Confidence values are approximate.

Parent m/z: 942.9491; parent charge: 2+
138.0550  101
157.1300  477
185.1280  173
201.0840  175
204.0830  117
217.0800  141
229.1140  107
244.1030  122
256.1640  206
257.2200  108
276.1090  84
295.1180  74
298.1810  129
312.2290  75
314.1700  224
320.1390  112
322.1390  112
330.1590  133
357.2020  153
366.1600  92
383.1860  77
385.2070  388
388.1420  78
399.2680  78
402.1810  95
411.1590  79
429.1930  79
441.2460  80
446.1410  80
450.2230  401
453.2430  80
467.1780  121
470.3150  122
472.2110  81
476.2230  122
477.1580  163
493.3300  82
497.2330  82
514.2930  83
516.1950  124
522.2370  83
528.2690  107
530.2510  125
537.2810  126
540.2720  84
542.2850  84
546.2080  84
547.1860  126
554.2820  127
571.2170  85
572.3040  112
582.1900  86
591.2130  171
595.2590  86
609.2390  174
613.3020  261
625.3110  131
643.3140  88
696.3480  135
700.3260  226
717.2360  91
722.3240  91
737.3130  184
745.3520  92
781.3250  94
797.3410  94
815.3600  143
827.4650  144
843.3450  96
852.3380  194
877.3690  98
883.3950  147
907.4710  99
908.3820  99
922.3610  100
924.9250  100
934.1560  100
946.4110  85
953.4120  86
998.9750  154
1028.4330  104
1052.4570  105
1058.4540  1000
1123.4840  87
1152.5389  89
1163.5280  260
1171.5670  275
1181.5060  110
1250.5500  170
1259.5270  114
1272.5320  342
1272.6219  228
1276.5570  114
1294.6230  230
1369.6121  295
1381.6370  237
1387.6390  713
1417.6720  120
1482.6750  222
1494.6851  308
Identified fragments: 322.1390 -> y3 +DST, 450.2230 -> y4 +K, 700.3260 -> y6 +SY, 815.3600 -> y7 +D, 1058.4540 -> y9 +NE, 1171.5670 -> y10 +L, 1272.5320 -> y11 +T, 1387.6390 -> y12 +D, 185.1280 -> b2 +AI, 256.1640 -> b3 +A, 385.2070 -> b4 +E, 613.3020 -> b6 +LD, 827.4650 -> b8 +TL, 1272.6219 -> b12, 883.3950 -> b16(2+), 595.2590 -> y5-H2O, 797.3410 -> y7-H2O, 1369.6121 -> y12-H2O, 1482.6750 -> y13-H2O, 696.3480 -> b7-H2O, 1417.6720 -> b13-H2O, 157.1300 -> a2, 314.1700 -> int IAE, 472.2110 -> int LNED
Best hit: AIAELDTLNEDSYKDST
Match confidence: confident, 99%
Could also be: none
Precursor error: +10.6 ppm | Bonds covered: 13 of 16 | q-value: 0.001 | Precursor neutral mass: 1883.884 Da | Order not fixed by the main ion series: A1-I2, N9-E10, D15-S16

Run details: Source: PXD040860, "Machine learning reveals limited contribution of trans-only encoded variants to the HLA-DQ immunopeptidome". The sample was prepared from Homo sapiens. Conditions of this sample: run type: fraction series; strain: IHW09093; material: HLA-homozygous B lymphoblastoid cells; medium: RPMI with 15% fetal bovine serum and sodium pyruvate; extract: HLA-DQ-bound peptides (SPVL3 antibody affinity eluate); fraction: RP-HPLC fraction 20. Protease: none. The measurements were made on TripleTOF 5600.